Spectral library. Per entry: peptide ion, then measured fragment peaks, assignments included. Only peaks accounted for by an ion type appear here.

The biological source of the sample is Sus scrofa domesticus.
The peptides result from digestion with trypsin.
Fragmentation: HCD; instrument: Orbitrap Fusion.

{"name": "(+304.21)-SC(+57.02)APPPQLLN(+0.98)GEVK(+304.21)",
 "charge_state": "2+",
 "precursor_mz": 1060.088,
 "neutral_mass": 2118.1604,
 "mz": [392.241,451.312,524.280,552.273,595.317,605.305,623.307,646.390,700.411,720.364,736.448,851.476,1042.540,1155.608,1496.865],
 "intensity": [312,1000,231,534,547,146,753,107,122,279,538,392,103,178,219],
 "ion": ["b1+","y1+","a2+","b2+","a3+","b3-H2O+","b3+","int(PPPQLL)","y10++","b4+","y4+","y5+","b7+","b8+","y11+"]}
Conf.: 0.99